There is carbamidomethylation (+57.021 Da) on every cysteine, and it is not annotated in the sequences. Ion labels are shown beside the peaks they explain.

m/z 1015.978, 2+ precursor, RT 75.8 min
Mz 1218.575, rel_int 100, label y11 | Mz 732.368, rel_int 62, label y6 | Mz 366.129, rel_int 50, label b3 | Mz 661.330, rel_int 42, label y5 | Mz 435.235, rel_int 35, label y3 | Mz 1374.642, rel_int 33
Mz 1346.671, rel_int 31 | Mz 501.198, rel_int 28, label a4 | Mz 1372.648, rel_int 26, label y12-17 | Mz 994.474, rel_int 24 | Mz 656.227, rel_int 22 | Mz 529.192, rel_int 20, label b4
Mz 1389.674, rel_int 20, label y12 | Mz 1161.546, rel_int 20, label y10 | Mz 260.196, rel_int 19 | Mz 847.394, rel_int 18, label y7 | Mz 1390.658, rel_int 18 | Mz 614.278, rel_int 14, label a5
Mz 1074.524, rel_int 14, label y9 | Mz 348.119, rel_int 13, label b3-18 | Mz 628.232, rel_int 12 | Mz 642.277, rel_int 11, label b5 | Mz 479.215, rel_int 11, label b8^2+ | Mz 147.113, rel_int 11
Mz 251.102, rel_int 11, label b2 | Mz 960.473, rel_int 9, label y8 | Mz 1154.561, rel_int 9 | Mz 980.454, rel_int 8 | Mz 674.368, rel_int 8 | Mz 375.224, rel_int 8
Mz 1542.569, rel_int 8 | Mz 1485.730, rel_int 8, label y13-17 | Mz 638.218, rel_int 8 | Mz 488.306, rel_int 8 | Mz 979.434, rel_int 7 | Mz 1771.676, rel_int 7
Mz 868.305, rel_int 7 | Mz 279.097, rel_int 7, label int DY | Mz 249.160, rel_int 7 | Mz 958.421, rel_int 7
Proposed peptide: YSDYIK[Carbamyl]GSNLDAPEPYR - 0.99
Modifications: carbamylation on K6
Molecular formula: C90H131N23O31
Share of listed intensity explained: 67%
Protein: DNA (cytosine-5)-methyltransferase 1 (DNMT1, P26358)
Species: Homo sapiens
Precursor neutral mass: 2029.941 Da
Probable co-eluting peptide: DGSGDSHPDFPEDADIDLK, charge 2, m/z 1015.44; its peaks: y1 147.113, y2 260.196, y3 375.224, y4 488.306, b7 656.227, y6 674.368, b9 868.305, y12 1374.642, b15 1542.569

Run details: organism=Homo sapiens. The digesting enzyme was trypsin. Fragmentation | HCD.